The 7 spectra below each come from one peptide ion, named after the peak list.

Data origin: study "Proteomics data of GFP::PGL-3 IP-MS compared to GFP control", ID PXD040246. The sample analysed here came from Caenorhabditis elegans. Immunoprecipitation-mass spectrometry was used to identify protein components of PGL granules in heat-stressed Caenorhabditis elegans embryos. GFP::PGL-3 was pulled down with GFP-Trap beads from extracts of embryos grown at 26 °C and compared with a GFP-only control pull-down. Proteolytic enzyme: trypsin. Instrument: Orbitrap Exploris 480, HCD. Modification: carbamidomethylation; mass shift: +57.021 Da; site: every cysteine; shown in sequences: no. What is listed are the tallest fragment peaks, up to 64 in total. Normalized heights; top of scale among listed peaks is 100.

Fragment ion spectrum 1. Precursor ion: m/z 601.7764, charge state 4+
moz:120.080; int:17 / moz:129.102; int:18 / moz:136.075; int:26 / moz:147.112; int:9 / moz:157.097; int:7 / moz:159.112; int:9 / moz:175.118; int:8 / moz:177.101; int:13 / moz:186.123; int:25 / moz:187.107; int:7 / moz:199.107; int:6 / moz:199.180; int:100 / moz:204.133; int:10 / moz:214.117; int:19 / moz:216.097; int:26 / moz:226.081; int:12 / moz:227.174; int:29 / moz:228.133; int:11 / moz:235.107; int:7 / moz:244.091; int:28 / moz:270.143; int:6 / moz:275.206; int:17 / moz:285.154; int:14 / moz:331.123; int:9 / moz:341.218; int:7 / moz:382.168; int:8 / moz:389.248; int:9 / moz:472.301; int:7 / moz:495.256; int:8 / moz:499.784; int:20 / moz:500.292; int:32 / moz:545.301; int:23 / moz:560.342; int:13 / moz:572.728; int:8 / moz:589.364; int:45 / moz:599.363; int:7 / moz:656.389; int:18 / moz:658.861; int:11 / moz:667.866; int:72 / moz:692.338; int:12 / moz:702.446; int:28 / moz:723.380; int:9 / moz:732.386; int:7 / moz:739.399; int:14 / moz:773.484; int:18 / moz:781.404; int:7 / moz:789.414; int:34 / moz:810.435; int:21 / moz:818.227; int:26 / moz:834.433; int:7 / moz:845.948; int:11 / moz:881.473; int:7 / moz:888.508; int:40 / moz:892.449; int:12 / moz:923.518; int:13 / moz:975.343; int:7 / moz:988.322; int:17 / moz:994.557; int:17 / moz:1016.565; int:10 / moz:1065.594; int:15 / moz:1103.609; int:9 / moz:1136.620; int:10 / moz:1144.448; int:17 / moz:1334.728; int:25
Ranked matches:
1) RFPVVGVDFENPEEESCEHK (fairly confident)
Share of listed intensity explained: 12%
Backbone bonds with an ion: 5 of 19
Species: Caenorhabditis elegans
Matched peaks: [(147.112, "y1"), (1144.448, "y9"), (572.728, "y9++"), (500.292, "b4"), (599.363, "b5"), (656.389, "b6"), (129.102, "y1-H2O"), (472.301, "a4"), (120.080, "imm. F")]

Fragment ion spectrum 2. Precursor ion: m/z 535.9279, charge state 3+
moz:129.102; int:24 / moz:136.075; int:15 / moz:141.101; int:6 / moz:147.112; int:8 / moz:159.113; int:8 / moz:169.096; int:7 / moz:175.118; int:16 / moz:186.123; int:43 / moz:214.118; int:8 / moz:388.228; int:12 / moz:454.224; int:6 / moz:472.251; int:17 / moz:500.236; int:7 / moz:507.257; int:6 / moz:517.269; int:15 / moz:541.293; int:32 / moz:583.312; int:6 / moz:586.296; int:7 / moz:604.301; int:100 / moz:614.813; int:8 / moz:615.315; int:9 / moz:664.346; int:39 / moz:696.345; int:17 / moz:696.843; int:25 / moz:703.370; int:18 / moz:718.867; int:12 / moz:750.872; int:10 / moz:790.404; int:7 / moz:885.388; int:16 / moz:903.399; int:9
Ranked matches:
1) LKNEEDSSVSENVR (fairly confident)
Share of listed intensity explained: 39%
Backbone bonds with an ion: 6 of 13
Species: Caenorhabditis elegans
Matched peaks: [(175.118, "y1"), (388.228, "y3"), (517.269, "y4"), (604.301, "y5"), (703.370, "y6"), (790.404, "y7"), (903.399, "b8"), (586.296, "y5-H2O"), (885.388, "b8-H2O")]

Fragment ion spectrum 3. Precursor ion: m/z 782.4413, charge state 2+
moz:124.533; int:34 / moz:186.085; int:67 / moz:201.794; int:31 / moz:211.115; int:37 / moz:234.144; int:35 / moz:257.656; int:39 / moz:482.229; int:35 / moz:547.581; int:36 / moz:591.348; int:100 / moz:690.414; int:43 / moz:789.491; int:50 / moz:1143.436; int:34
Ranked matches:
1) GQAELLYVVPFISK (fairly confident)
Share of listed intensity explained: 61%
Backbone bonds with an ion: 5 of 13
Species: Caenorhabditis elegans
Matched peaks: [(234.144, "y2"), (591.348, "y5"), (690.414, "y6"), (789.491, "y7"), (186.085, "b2"), (482.229, "b5-NH3")]

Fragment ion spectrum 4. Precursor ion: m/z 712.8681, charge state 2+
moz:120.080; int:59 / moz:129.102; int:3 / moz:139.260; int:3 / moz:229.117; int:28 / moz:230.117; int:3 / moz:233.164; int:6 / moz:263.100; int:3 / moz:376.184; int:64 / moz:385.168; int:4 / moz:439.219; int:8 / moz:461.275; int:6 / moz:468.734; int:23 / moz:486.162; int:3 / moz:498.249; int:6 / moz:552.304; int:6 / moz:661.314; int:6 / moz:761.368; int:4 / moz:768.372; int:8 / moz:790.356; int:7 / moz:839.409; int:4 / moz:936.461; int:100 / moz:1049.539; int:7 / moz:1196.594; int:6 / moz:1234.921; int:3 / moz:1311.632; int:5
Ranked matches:
1) IDFLPASEIYEK (confident)
Share of listed intensity explained: 89%
Backbone bonds with an ion: 8 of 11
Species: Caenorhabditis elegans
Matched peaks: [(439.219, "y3"), (552.304, "y4"), (768.372, "y6"), (839.409, "y7"), (936.461, "y8"), (468.734, "y8++"), (1049.539, "y9"), (1311.632, "y11"), (229.117, "b2"), (376.184, "b3"), (129.102, "y1-H2O"), (263.100, "DF internal"), (385.168, "PASE internal"), (498.249, "PASEI internal"), (661.314, "PASEIY internal"), (120.080, "imm. F")]

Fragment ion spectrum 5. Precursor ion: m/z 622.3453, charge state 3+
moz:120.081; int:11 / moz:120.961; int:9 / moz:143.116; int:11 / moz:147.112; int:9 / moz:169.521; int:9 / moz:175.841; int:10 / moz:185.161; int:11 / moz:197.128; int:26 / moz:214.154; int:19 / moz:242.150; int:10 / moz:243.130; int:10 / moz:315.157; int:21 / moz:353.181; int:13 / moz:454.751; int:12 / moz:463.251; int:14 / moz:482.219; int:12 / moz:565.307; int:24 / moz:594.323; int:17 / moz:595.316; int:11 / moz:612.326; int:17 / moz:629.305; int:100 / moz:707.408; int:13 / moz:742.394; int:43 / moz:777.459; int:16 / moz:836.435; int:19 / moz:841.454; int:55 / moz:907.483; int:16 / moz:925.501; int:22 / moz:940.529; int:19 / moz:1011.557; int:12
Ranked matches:
1) QIQELIEAVVLPM(+15.99)THK (confident)
Share of listed intensity explained: 79%
Backbone bonds with an ion: 8 of 15
Species: Caenorhabditis elegans
Matched peaks: [(147.112, "y1"), (629.305, "y5"), (315.157, "y5++"), (742.394, "y6"), (841.454, "y7"), (940.529, "y8"), (1011.557, "y9"), (242.150, "b2"), (612.326, "b5"), (925.501, "b8"), (565.307, "y5-CH4SO"), (777.459, "y7-CH4SO"), (353.181, "b3-NH3"), (482.219, "b4-NH3"), (594.323, "b5-H2O"), (595.316, "b5-NH3"), (707.408, "b6-H2O"), (836.435, "b7-H2O"), (907.483, "b8-H2O"), (214.154, "a2")]

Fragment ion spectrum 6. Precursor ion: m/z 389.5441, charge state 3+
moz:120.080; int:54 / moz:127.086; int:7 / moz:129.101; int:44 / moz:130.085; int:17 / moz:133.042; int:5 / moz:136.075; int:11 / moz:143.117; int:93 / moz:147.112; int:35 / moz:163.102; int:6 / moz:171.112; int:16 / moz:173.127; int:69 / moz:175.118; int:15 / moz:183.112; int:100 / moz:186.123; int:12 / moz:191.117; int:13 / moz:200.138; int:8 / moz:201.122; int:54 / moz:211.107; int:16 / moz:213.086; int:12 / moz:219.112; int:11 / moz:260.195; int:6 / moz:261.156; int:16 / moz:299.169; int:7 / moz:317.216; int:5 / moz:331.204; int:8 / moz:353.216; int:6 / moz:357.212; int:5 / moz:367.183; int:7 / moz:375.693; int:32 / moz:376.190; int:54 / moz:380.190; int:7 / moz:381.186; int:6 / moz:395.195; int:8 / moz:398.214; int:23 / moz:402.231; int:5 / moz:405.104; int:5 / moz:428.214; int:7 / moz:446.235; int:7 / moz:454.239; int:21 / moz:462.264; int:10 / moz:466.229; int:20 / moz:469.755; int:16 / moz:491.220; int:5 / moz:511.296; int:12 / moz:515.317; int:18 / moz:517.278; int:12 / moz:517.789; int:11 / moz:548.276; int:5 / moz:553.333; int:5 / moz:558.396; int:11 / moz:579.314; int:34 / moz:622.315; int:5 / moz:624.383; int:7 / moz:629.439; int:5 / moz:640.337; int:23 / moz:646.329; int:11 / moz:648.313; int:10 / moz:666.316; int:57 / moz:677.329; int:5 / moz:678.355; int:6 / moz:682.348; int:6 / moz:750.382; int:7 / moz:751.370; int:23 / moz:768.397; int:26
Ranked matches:
1) EVGIQEIHNK (confident)
Share of listed intensity explained: 36%
Backbone bonds with an ion: 7 of 9
Species: Caenorhabditis elegans
Matched peaks: [(147.112, "y1"), (261.156, "y2"), (398.214, "y3"), (511.296, "y4"), (640.337, "y5"), (768.397, "y6"), (469.755, "y8++"), (129.101, "y1-H2O"), (130.085, "y1-NH3"), (381.186, "y3-NH3"), (750.382, "y6-H2O"), (751.370, "y6-NH3"), (375.693, "y6-H2O++"), (376.190, "y6-NH3++"), (211.107, "b2-H2O"), (201.122, "a2"), (299.169, "GIQ internal"), (380.190, "EIH internal"), (428.214, "GIQE internal")]

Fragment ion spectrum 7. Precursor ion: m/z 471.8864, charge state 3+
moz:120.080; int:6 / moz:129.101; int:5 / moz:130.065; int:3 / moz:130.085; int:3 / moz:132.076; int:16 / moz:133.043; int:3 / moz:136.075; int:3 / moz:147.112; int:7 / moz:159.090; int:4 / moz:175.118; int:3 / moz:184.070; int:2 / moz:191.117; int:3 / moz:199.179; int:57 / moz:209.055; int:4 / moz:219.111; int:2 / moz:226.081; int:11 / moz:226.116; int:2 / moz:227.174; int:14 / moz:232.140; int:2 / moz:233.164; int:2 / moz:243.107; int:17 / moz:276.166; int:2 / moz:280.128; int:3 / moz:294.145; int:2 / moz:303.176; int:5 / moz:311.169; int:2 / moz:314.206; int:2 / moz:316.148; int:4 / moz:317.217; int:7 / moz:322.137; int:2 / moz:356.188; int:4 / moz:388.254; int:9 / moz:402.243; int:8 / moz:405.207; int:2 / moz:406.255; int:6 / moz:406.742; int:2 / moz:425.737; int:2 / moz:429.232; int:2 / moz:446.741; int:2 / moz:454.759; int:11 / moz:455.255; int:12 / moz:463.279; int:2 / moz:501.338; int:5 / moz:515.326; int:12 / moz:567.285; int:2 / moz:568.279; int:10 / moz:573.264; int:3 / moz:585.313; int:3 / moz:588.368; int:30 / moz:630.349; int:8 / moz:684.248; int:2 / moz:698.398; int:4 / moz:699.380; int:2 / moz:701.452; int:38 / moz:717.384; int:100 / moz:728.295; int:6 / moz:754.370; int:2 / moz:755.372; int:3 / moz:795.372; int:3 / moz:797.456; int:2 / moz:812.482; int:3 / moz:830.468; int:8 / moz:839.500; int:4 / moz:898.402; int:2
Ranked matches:
1) AFEPAGICYETR (fairly confident)
Share of listed intensity explained: 7%
Backbone bonds with an ion: 7 of 11
Species: Caenorhabditis elegans
Matched peaks: [(175.118, "y1"), (276.166, "y2"), (405.207, "y3"), (728.295, "y5"), (898.402, "y7"), (219.111, "b2"), (573.264, "b6"), (191.117, "a2"), (120.080, "imm. F"), (133.043, "imm. C(cam)"), (136.075, "imm. Y")]